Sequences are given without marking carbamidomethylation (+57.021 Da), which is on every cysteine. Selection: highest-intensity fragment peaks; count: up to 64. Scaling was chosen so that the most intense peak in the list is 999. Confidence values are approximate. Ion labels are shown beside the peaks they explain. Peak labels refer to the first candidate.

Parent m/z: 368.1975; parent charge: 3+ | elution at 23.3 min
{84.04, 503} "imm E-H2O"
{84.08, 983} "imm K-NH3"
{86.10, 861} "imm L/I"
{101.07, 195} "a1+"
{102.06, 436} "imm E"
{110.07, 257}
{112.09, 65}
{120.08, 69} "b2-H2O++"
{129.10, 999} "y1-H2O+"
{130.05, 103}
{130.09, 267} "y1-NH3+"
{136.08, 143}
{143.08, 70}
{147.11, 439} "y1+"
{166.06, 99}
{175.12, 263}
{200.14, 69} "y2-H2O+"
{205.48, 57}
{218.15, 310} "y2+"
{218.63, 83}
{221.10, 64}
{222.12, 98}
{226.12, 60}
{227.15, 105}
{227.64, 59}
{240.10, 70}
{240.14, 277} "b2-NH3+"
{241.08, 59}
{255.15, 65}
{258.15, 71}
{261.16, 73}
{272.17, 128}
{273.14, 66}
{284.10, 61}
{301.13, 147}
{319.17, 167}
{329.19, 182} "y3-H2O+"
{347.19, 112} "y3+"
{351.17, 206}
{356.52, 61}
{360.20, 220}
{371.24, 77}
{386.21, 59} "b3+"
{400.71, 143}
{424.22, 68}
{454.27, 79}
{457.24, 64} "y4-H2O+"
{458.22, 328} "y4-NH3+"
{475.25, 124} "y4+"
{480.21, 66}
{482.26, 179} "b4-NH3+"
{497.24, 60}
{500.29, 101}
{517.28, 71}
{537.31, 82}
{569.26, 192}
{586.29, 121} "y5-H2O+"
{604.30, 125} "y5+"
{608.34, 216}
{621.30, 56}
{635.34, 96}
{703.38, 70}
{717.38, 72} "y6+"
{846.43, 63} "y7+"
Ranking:
1) QKELEQEAK (confidence 0.99)
Modifications: none
Monoisotopic mass: 1101.5666 Da
Mass error: +3.7 ppm
Matched intensity: 61%
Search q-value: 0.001
Source protein: Microfibrillar-associated protein 1 (MFAP1, P55081)
Species: Homo sapiens
Measured neutral mass: 1101.571 Da
Order not fixed by the main ion series: Q1-K2

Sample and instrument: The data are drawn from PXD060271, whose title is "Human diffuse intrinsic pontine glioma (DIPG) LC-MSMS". The sample originates from Homo sapiens. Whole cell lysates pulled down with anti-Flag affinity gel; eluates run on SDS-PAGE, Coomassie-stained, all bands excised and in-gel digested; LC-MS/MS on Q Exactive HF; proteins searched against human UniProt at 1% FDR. Proteolysis was carried out with trypsin. The instrument in this experiment was Q Exactive HF; ions were fragmented by HCD.